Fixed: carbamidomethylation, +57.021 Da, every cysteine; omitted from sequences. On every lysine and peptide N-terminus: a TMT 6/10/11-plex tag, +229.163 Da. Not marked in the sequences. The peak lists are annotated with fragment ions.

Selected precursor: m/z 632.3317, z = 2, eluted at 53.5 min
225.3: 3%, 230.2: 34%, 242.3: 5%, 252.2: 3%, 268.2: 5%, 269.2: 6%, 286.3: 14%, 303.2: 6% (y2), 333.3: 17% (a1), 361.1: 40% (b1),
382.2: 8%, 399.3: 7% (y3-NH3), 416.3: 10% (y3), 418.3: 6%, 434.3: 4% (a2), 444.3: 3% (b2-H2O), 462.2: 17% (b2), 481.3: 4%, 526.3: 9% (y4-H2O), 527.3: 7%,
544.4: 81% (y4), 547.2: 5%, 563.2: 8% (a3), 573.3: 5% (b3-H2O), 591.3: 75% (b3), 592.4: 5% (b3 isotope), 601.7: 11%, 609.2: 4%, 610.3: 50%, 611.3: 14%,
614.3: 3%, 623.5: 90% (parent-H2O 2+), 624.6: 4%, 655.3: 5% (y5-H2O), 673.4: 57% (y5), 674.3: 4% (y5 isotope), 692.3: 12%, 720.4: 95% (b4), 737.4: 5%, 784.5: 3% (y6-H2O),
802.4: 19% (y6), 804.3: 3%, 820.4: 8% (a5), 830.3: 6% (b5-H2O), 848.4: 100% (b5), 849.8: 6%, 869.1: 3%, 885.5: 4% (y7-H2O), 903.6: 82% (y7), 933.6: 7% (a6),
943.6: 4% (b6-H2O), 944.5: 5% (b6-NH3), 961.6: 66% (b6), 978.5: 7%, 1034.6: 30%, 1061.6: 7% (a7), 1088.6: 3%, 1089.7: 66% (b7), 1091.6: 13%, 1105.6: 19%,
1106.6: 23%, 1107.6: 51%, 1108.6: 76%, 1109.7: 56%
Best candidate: MTEEQLQR
Posterior probability: 99%
Intensity explained: 65%
Source protein: RNA recognition motif domain (PAPYR_1198, A0ABQ8UXD5)

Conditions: The sample material stems from Paratrimastix pyriformis. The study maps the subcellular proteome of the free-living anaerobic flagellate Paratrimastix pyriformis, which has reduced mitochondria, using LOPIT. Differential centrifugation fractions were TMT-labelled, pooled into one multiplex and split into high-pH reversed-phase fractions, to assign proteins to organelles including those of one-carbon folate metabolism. Sample conditions: material: cells; tmt channels: differential centrifugation subcellular fractions (LOPIT). The proteins underwent trypsin digestion. Spectra were acquired by CID fragmentation; the instrument was Orbitrap Fusion. Low-resolution MS/MS; allow 0.5 m/z on fragment masses.